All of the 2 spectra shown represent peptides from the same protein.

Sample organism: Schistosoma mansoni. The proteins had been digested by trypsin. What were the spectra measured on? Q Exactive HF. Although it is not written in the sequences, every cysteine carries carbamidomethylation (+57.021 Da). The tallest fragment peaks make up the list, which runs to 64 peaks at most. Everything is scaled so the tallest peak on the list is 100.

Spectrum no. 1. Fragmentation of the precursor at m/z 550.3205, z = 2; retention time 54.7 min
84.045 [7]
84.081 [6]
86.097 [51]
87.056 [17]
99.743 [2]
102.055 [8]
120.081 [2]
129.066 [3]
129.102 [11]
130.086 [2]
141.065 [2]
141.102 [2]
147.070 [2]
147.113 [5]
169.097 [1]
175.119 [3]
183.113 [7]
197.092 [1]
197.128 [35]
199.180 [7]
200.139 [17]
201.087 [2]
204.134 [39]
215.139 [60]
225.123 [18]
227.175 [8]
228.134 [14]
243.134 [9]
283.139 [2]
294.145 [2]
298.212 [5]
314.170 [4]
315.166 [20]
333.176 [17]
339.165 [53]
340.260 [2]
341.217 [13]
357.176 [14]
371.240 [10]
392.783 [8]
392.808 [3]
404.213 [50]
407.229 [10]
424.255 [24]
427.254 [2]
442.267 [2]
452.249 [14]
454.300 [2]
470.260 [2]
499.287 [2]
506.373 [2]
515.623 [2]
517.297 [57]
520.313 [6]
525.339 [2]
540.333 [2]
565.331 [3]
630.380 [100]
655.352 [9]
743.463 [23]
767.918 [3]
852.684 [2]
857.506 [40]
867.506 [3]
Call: ELNILLAEGK 99%
Interpreted peaks:
84.045 → imm E-H2O
84.081 → imm K-NH3
86.097 → imm L/I
87.056 → imm N
102.055 → a1
129.102 → y1-H2O
130.086 → y1-NH3
147.113 → y1
199.180 → internal IL-CO
200.139 → internal LN-CO
201.087 → internal AE
204.134 → y2
215.139 → a2
225.123 → b2-H2O
227.175 → internal IL
228.134 → internal LN
243.134 → b2
298.212 → internal LLA
314.170 → internal LAE
315.166 → y3-H2O
333.176 → y3
339.165 → b3-H2O
340.260 → internal ILL
341.217 → internal LNI
357.176 → b3
404.213 → y4
427.254 → internal LLAE
442.267 → a4
452.249 → b4-H2O
454.300 → internal LNIL
470.260 → b4
499.287 → y5-H2O
517.297 → y5
565.331 → b5-H2O
630.380 → y6
743.463 → y7
857.506 → y8

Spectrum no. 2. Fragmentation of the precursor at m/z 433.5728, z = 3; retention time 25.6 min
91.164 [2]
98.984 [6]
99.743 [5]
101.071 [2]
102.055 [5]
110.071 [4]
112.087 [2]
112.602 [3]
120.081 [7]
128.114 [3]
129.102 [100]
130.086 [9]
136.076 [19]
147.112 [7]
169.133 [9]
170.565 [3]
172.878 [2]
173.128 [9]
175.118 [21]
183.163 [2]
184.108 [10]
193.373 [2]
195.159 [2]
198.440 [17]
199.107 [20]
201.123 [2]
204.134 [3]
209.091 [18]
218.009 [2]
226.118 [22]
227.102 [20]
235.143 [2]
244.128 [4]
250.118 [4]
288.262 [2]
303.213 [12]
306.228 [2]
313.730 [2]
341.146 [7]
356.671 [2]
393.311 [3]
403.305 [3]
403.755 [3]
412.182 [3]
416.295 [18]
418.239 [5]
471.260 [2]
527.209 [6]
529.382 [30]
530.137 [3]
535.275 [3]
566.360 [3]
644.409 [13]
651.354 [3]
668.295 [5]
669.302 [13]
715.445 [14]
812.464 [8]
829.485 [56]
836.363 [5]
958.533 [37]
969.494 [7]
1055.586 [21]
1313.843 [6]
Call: DKPENADLLKR 98%
Interpreted peaks:
102.055 → imm E
112.087 → imm R-NH3
175.118 → y1
226.118 → b2-H2O
227.102 → b2-NH3
244.128 → b2
303.213 → y2
341.146 → internal PEN
412.182 → internal PENA
416.295 → y3
471.260 → y8-NH3++
527.209 → internal PENAD
529.382 → y4
644.409 → y5
715.445 → y6
812.464 → y7-NH3
829.485 → y7
958.533 → y8
1055.586 → y9

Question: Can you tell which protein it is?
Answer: Uncharacterized protein (C4Q310).

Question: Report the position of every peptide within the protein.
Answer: DKPENADLLKR (156-166), ELNILLAEGK (173-182).

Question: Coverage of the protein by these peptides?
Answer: Residues covered: 21; residues in the protein: 219; coverage: 10%.